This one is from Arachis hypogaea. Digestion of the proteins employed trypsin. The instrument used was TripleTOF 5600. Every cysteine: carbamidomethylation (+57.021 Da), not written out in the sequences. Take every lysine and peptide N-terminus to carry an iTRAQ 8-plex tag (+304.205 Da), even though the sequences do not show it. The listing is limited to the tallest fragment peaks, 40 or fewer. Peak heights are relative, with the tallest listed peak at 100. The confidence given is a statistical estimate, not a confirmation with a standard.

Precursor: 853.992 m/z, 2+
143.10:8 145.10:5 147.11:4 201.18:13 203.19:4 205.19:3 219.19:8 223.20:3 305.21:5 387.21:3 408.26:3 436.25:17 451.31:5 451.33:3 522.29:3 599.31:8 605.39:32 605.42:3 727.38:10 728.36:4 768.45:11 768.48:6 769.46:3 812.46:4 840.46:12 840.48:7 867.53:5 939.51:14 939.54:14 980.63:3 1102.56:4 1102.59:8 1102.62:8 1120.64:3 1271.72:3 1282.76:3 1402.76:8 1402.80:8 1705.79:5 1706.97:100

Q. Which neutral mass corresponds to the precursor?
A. The m/z less the proton mass (1.00728), all multiplied by 2, is 1705.969 Da.

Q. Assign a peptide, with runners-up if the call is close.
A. MYQLVYPGK (very strong)

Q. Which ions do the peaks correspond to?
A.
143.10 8 n/a
145.10 5 n/a
147.11 4 n/a
201.18 13 n/a
203.19 4 n/a
205.19 3 n/a
219.19 8 n/a
223.20 3 n/a
305.21 5 cleaved tag
387.21 3 n/a
408.26 3 a1
436.25 17 b1
451.31 5 y1
451.33 3 n/a
522.29 3 n/a
599.31 8 b2
605.39 32 y3
605.42 3 n/a
727.38 10 b3
728.36 4 n/a
768.45 11 y4
768.48 6 n/a
769.46 3 n/a
812.46 4 n/a
840.46 12 b4
840.48 7 n/a
867.53 5 y5
939.51 14 n/a
939.54 14 b5
980.63 3 y6
1102.56 4 n/a
1102.59 8 b6
1102.62 8 n/a
1120.64 3 n/a
1271.72 3 y8
1282.76 3 n/a
1402.76 8 n/a
1402.80 8 n/a
1705.79 5 n/a
1706.97 100 precursor

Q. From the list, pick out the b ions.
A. b1, b2, b3, b4, b5 and b6.

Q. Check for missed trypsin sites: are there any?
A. None were missed.

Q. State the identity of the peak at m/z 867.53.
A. Ion y5 is the peak at m/z 867.53: the last 5 residues (VYPGK), charge 1+.

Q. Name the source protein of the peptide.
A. Subtilisin-like protease SBT1.6 (Ahy_B03g067950, A0A445A862), residues 381 to 389 (shared; other genes: 1).